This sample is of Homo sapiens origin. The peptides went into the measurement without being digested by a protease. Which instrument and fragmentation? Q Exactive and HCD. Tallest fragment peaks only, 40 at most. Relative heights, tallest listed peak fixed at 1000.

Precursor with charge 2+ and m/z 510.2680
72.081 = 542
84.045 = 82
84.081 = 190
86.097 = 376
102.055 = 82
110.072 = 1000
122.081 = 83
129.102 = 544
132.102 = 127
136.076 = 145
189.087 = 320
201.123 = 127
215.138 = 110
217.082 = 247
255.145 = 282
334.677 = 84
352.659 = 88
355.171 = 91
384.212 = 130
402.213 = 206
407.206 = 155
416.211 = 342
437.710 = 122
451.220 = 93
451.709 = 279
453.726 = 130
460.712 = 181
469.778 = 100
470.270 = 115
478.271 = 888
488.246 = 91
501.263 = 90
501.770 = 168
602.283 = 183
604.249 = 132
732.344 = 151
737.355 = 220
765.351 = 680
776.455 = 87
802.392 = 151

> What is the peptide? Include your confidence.
RENGM(+15.99)KVGL (confidence 98%)

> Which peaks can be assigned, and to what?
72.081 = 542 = imm. V
84.045 = 82 = imm. E-H2O
84.081 = 190 = imm. K-NH3
86.097 = 376 = imm. L/I
102.055 = 82 = imm. E
110.072 = 1000 = unassigned
122.081 = 83 = unassigned
129.102 = 544 = unassigned
132.102 = 127 = y1
136.076 = 145 = unassigned
189.087 = 320 = unassigned
201.123 = 127 = unassigned
215.138 = 110 = unassigned
217.082 = 247 = unassigned
255.145 = 282 = unassigned
334.677 = 84 = unassigned
352.659 = 88 = unassigned
355.171 = 91 = unassigned
384.212 = 130 = unassigned
402.213 = 206 = unassigned
407.206 = 155 = b7-H2O(2+)
416.211 = 342 = b7(2+)
437.710 = 122 = unassigned
451.220 = 93 = unassigned
451.709 = 279 = unassigned
453.726 = 130 = unassigned
460.712 = 181 = unassigned
469.778 = 100 = unassigned
470.270 = 115 = unassigned
478.271 = 888 = precursor-CH4SO(2+)
488.246 = 91 = unassigned
501.263 = 90 = precursor-H2O(2+)
501.770 = 168 = unassigned
602.283 = 183 = unassigned
604.249 = 132 = b5
732.344 = 151 = b6
737.355 = 220 = unassigned
765.351 = 680 = unassigned
776.455 = 87 = unassigned
802.392 = 151 = unassigned

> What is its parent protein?
Ribulose-phosphate 3-epimerase (RPE, Q96AT9), residues 109 to 117 (not unique: other genes encoding it, 1).